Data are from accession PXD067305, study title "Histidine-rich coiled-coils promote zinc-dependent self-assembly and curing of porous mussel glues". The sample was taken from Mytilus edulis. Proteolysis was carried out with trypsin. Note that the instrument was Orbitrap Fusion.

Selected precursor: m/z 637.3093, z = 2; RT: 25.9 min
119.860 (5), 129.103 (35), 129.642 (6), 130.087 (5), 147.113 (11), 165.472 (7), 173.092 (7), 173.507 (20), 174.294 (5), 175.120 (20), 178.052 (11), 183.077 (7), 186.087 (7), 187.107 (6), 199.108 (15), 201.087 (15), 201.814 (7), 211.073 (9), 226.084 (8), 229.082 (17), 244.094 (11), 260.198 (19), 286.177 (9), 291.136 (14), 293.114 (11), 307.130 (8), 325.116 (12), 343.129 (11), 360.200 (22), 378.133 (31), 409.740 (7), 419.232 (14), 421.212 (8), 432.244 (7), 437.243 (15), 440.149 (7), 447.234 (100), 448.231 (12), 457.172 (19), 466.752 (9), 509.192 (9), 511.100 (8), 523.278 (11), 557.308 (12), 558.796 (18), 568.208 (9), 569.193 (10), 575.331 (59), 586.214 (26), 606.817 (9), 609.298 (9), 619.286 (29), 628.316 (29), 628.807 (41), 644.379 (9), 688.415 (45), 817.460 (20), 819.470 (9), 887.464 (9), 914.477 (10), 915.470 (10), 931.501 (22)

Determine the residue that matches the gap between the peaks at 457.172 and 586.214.
The match is glutamate (E): gap 129.042, residue mass 129.043.

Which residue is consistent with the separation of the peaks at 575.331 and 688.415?
The step is 113.084; leucine or isoleucine (L/I) has residue mass 113.084 and matches it.

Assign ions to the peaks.
175.12	y1
186.09	internal-AN
201.09	a2
211.07	b2-H2O
226.08	internal-NE-H2O
229.08	b2
244.09	internal-NE
325.12	b3-H2O
343.13	b3
360.20	y3
440.15	b4-NH3
447.23	y4
457.17	b4
523.28	y9^2
558.80	y10^2
568.21	b5-H2O
569.19	b5-NH3
575.33	y5
586.21	b5
628.32	precursor-H2O^2
628.81	precursor-NH3^2
688.42	y6
817.46	y7
914.48	y8-NH3
931.50	y8

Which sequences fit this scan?
[Formyl]-EANNELKSANR, probable

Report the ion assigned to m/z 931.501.
m/z 931.501 represents y8, namely the last 8 residues (NELKSANR), charge 1+.

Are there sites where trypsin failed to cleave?
Cleavage did not occur after K7; the total is 1.

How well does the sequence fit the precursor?
Referenced to the computed m/z of 637.3102, the error is -1.4 ppm.

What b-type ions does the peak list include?
b2, b3, b4 and b5.